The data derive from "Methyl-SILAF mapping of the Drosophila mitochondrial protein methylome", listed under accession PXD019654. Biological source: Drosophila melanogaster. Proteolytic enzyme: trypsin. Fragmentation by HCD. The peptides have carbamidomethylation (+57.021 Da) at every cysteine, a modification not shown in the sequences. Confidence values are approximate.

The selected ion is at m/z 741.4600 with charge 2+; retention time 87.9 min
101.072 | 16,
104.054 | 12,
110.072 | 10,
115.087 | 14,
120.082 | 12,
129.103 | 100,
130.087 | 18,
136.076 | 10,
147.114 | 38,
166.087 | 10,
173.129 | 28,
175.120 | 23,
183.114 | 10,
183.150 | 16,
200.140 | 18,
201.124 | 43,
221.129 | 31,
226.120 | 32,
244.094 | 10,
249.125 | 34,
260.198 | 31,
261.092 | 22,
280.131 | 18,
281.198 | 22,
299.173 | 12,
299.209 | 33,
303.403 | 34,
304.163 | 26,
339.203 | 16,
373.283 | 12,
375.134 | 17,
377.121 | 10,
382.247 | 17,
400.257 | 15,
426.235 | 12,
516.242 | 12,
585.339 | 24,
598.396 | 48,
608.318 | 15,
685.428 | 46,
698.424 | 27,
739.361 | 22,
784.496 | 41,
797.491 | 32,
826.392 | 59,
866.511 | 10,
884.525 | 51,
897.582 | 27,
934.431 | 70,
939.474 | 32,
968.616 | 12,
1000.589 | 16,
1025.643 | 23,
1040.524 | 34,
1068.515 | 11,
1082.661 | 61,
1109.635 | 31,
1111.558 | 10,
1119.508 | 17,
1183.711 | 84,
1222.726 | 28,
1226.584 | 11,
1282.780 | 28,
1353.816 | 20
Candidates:
  KAVTGGAIVSPQLIK: confident, 99%
Modifications: none
Calculated monoisotopic mass: 1480.8977 Da
Error: +5.2 ppm
Share of listed intensity explained: 63%
Backbone bonds with an ion: 13 of 14
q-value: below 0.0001
Protein: Medium-chain acyl-CoA ligase ACSF2, mitochondrial (Acsf2, Q9VMR6)
Species: Drosophila melanogaster
Precursor neutral mass: 1480.905 Da
Annotated peaks: Q immonium (101.072) | y1-H2O+ (129.103) | y1-NH3+ (130.087) | y1+ (147.114) | int. VT-CO (173.129) | b2-NH3+ (183.114) | b2+ (200.140) | int. VT (201.124) | int. PQ (226.120) | y2+ (260.198) | b3-H2O+ (281.198) | int. GGAI (299.173) | b3+ (299.209) | int. PQL (339.203) | y3+ (373.283) | b4-H2O+ (382.247) | b4+ (400.257) | int. SPQL (426.235) | b7+ (585.339) | y5+ (598.396) | y6+ (685.428) | b8+ (698.424) | y7+ (784.496) | b9+ (797.491) | b10-H2O+ (866.511) | b10+ (884.525) | y8+ (897.582) | y9+ (968.616) | y10+ (1025.643) | y11+ (1082.661) | b12+ (1109.635) | y12+ (1183.711) | b13+ (1222.726) | y13+ (1282.780) | y14+ (1353.816)